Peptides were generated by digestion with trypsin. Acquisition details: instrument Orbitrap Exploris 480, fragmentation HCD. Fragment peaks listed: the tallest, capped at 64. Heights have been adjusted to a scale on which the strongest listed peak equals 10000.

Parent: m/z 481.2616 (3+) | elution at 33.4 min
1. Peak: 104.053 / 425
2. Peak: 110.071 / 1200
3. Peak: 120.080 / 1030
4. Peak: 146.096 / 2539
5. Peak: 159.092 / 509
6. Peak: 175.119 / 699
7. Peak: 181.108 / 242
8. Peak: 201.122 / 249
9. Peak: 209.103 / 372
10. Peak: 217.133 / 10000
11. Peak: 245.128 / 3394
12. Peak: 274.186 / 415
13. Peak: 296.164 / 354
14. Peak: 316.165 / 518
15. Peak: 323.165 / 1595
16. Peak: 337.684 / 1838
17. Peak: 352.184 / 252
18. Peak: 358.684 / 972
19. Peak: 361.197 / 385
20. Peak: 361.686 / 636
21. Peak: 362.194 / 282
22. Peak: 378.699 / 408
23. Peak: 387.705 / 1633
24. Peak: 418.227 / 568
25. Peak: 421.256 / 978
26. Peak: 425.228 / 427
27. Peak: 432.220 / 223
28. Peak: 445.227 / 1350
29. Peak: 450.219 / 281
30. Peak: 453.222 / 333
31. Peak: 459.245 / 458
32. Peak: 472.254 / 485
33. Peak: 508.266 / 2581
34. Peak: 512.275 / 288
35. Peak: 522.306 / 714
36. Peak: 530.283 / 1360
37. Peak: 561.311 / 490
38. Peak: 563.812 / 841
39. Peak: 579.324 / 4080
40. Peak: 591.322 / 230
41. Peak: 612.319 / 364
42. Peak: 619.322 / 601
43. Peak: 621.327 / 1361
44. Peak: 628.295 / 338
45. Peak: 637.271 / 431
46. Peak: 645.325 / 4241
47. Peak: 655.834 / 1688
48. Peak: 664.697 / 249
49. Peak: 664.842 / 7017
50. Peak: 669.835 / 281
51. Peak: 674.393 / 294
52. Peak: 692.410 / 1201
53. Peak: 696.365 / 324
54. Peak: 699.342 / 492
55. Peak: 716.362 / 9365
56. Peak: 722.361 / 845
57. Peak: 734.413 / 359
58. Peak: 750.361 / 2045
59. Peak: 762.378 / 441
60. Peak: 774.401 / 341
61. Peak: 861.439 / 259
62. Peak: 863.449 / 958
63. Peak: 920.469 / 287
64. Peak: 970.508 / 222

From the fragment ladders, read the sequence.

The precursor at m/z 481.2616 with charge 3+ has a neutral mass of 1440.763 Da.

The y series goes from the C-terminus, and its starting value is water plus a proton (19.018):
y1 175.119: +156.101 = R
y2 274.186: +99.067 = V
y3 421.256: +147.070 = F
y4 522.306: +101.050 = T
y5 579.324: +57.018 = G
y6 692.410: +113.086 = L/I
y8 970.508: +278.098 = a mass that would fit D + Y, or F + M
Beyond the last y ion, up to the whole peptide (MH+): 471.26 = a gap, left open

b series, N-terminal end first, starting from the mass of a proton (1.007):
b2 201.122: +200.115 = a mass that would fit L/I + S, or T + V
b4 472.254: +271.132 = a mass that would fit D + R
b5 619.322: +147.068 = F
b6 750.361: +131.039 = M
b7 863.449: +113.088 = L/I
b8 920.469: +57.020 = G

Partial sequence: [200.115][271.132]FMLGTFVR. Any L could be I.

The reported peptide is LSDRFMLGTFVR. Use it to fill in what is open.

- LS: calculated 200.116, observed 200.115
- DR: calculated 271.128, observed 271.132
Peptide mass: 1440.755 Da (calculated).

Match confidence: almost certain
Interpreted peaks:
ion	m/z
immonium M	104.053
immonium F	120.080
y1	175.119
b2	201.122
y2	274.186
y3	421.256
b7^2+	432.220
b4	472.254
y4	522.306
y5-H2O	561.311
y9^2+	563.812
y5	579.324
a5	591.322
y10-H2O^2+	612.319
b5	619.322
y10^2+	621.327
y11-H2O^2+	655.834
y11^2+	664.842
y6-H2O	674.393
y6	692.410
a6	722.361
b6	750.361
b7	863.449
b8	920.469
y8	970.508